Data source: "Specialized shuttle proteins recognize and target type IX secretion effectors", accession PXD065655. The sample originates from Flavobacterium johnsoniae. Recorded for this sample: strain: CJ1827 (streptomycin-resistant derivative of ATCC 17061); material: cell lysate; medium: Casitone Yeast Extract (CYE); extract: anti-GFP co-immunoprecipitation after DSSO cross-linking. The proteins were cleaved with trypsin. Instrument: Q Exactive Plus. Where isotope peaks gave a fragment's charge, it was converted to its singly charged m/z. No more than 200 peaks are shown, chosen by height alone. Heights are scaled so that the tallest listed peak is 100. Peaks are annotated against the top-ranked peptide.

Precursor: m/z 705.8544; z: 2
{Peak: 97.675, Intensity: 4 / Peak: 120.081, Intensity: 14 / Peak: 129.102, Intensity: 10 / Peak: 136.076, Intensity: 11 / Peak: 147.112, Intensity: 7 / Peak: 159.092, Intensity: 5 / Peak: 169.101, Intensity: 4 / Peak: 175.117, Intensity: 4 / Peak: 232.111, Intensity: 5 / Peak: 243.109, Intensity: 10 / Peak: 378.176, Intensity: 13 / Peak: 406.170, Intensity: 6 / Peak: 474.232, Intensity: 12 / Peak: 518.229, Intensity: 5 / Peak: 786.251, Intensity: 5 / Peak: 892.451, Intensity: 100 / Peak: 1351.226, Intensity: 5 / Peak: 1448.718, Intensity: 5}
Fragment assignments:
175.117	y1 +R
892.451	y8
243.109	b3 +GAN
406.170	b4 +Y
378.176	a4
120.081	immonium F
136.076	immonium Y
Candidate sequences:
1. GANYIPSDAFLSR (prob. 0.90)
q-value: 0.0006
Order taken from the database: G1-N3, P6-S12